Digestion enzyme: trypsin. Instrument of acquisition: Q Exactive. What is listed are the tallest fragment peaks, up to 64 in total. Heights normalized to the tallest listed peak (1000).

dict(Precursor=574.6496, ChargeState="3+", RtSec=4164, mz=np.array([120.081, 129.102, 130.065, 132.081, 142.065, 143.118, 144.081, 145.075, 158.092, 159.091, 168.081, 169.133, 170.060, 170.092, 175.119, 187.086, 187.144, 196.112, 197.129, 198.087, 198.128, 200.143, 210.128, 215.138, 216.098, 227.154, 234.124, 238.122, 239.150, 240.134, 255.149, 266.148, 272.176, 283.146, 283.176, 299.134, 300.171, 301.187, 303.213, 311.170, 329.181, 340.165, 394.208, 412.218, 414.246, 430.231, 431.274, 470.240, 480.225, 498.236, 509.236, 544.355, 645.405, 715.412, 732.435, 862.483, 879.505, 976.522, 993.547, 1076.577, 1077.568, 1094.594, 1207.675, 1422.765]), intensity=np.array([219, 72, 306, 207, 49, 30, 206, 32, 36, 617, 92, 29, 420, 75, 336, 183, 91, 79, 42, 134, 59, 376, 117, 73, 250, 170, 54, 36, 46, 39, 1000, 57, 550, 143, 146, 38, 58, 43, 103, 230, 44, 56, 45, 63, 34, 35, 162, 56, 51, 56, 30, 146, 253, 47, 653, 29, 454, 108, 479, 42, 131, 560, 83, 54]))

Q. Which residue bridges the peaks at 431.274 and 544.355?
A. The observed gap, 113.081, agrees with the residue mass of leucine or isoleucine (L/I), 113.084.

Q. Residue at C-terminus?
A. Residue: arginine (R).

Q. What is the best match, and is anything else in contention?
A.
* WLGGTLTNFSTIQKR, probability 0.99

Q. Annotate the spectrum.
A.
- 120.081: imm. F
- 158.092: y1-NH3
- 159.091: imm. W
- 175.119: y1
- 187.144: internal TL-CO
- 197.129: internal TL-H2O
- 198.087: internal TN-H2O
- 215.138: internal TL
- 216.098: internal TN
- 272.176: a2
- 300.171: b2
- 303.213: y2
- 311.170: internal LTN-H2O
- 329.181: internal LTN
- 414.246: y3-NH3
- 430.231: internal TLTN
- 431.274: y3
- 544.355: y4
- 645.405: y5
- 715.412: y6-NH3
- 732.435: y6
- 862.483: y7-NH3
- 879.505: y7
- 976.522: y8-NH3
- 993.547: y8
- 1076.577: y9-H2O
- 1077.568: y9-NH3
- 1094.594: y9
- 1207.675: y10
- 1422.765: y13

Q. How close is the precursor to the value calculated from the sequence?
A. Error in ppm: +0.5 (calculated m/z 574.6493).